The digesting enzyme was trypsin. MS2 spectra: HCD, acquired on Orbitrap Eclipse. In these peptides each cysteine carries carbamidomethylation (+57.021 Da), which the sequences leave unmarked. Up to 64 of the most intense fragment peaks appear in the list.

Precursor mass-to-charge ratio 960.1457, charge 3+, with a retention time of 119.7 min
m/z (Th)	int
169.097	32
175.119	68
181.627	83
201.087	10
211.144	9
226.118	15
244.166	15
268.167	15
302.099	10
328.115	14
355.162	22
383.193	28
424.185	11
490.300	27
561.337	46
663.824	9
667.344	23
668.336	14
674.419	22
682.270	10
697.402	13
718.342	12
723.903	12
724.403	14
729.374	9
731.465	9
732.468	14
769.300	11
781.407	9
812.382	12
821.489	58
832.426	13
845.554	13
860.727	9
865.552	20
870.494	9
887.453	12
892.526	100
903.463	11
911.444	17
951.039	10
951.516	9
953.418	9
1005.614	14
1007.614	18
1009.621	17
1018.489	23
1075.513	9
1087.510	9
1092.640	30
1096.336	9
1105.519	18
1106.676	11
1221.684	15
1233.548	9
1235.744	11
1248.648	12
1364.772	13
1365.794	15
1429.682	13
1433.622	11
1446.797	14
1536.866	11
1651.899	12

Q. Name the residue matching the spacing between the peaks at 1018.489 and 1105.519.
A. The gap equals 87.030 and corresponds to serine (S), which has a residue mass of 87.032.

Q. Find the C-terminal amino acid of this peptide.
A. Arginine (R)

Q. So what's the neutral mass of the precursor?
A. Mass (neutral) 2877.415 Da, computed as (m/z − 1.00728) × 3.

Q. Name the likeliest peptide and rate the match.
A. EAGLSNLFGESPDDPQESIAFLATLTR, 99%

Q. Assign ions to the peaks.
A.
* 175.119 = y1
* 490.300 = y4
* 561.337 = y5
* 674.419 = y6
* 821.489 = y7
* 892.526 = y8
* 1005.614 = y9
* 1092.640 = y10
* 1221.684 = y11
* 1446.797 = y13
* 723.903 = y13 2+
* 781.407 = y14 2+
* 887.453 = y16 2+
* 201.087 = b2
* 832.426 = b8
* 1018.489 = b10
* 1105.519 = b11
* 667.344 = b7-H2O
* 1087.510 = b11-H2O
* 226.118 = internal PQ
* 328.115 = internal PDD
* 355.162 = internal PQE
* 682.270 = internal PDDPQE
* 724.403 = y13 2+ iso1

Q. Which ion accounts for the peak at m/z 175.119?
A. The signal at m/z 175.119 is annotated y1: the last residue (R), charge 1+.

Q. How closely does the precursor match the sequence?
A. With a calculated m/z of 960.1417, the error comes to +4.2 ppm.